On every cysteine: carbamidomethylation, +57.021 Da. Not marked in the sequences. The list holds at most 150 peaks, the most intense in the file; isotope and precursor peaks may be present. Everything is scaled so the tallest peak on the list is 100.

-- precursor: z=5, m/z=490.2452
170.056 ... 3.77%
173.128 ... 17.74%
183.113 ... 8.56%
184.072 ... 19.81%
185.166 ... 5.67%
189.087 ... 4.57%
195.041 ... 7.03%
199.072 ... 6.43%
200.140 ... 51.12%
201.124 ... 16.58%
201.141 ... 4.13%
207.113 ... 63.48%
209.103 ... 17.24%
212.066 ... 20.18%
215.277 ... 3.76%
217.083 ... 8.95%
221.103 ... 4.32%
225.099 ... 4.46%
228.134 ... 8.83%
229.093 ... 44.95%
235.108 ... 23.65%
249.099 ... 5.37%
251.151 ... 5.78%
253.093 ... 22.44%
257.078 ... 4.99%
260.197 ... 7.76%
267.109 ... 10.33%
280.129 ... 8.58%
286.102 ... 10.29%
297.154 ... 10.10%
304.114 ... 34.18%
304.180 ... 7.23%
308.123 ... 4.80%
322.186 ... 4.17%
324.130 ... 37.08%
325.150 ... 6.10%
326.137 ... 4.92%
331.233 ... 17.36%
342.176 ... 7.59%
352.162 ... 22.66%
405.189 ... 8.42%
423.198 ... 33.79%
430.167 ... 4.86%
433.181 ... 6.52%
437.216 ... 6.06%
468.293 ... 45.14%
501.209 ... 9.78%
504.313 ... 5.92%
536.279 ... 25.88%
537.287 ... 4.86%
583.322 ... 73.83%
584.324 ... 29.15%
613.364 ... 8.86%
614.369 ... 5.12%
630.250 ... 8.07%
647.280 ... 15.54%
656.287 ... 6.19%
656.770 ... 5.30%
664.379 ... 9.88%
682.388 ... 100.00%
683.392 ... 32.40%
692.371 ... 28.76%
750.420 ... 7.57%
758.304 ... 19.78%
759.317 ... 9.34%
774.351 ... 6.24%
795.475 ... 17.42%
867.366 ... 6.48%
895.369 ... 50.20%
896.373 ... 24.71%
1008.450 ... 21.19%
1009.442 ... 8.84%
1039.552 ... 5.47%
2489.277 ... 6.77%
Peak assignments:
int(IS-28)	173.128
int(IS-18)	183.113
int(SE-28)	189.087
int(SE-18)	199.072
int(IS)	201.124
a2	207.113
int(HA)	209.103
int(SE)	217.083
int(DH-28)	225.099
y6^3	228.134
int(NN)	229.093
b2	235.108
int(EH-18)	249.099
int(HI)	251.151
int(DH)	253.093
y2	260.197
int(EH)	267.109
int(SES-18)	286.102
int(SES)	304.114
int(HAI)	322.186
int(DHA)	324.130
y3	331.233
int(INN)	342.176
int(VDH)	352.162
int(VDHA)	423.198
int(DHAI)	437.216
y4	468.293
b4	501.209
y5	583.322
y5 iso1	584.324
b5	630.250
b11-18^2	647.280
b11^2	656.287
y6-18	664.379
y6	682.388
y6 iso1	683.392
b6	758.304
y7	795.475
b7	895.369
b7 iso1	896.373
b8	1008.450
Possible identities: {"AYEHEQHISESINNIVDHAIK": "99%"}
Chemical formula: C106H163N31O36; Calculated monoisotopic mass: 2446.1877 Da; Matched intensity: 74%; Backbone bonds with an ion: 13 of 20; Protein's organism: Helicobacter pylori; Measured neutral mass: 2446.190 Da

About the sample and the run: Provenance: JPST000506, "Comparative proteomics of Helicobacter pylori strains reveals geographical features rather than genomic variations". Experimental condition: organism: Helicobacter pylori. Cleaved with trypsin.